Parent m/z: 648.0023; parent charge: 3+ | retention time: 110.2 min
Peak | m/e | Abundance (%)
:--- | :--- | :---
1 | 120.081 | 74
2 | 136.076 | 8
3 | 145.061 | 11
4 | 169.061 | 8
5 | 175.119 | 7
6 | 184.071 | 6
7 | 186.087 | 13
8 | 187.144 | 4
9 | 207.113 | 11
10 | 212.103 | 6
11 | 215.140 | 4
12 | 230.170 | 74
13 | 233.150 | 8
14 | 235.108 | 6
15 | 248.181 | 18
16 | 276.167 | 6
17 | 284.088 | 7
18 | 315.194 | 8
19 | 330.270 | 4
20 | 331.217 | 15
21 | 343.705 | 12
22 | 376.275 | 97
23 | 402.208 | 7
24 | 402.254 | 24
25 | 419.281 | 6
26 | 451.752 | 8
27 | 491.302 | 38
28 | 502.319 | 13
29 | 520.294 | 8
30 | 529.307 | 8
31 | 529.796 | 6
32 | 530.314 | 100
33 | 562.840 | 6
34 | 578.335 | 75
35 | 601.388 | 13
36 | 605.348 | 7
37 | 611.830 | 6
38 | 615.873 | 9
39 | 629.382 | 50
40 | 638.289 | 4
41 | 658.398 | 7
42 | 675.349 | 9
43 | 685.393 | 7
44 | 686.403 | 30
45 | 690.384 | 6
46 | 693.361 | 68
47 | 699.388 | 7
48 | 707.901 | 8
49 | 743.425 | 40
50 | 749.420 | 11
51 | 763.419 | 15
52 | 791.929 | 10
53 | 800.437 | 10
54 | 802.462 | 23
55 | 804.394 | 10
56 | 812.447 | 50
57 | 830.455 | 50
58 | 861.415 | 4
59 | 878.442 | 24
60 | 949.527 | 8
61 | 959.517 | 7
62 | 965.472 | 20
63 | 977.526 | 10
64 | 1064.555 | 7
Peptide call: [+229.1629]-TAQVGGSFSGQDSDK[+229.1629], confident
PTMs: a TMT 6/10/11-plex tag on the N-terminus and a TMT 6/10/11-plex tag on K15 | Calculated mass: 1940.9845 Da | Mass error: +0.3 ppm | Cleavages seen: 13 of 14 | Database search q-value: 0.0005 | Taxon: Homo sapiens | Measured neutral mass: 1940.985 Da
Peaks accounted for: 376.275 (y1); 491.302 (y2); 578.335 (y3); 693.361 (y4); 878.442 (y6); 965.472 (y7); 331.217 (b1); 402.254 (b2); 530.314 (b3); 629.382 (b4); 686.403 (b5); 743.425 (b6); 830.455 (b7); 977.526 (b8); 1064.555 (b9); 675.349 (y4-18); 804.394 (y5-17); 402.208 (y5-18^2+); 861.415 (y6-17); 812.447 (b7-18); 959.517 (b8-18); 502.319 (a3); 601.388 (a4); 802.462 (a7); 949.527 (a8); 145.061 (int(GS)); 186.087 (int(GQ)); 207.113 (int(SF-28)); 235.108 (int(SF)); 120.081 (immonium F); 230.170 (intact tag)

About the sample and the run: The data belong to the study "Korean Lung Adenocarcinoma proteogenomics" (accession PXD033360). Species: Homo sapiens. Recorded for this sample: material: lung tissue; clinical group: never-smoker lung adenocarcinoma without EGFR or ALK alteration; extract: tryptic peptides, high-pH reversed-phase fraction, global proteome; fraction: 7. Proteins were cut into peptides with trypsin. Measured on Q Exactive (HCD).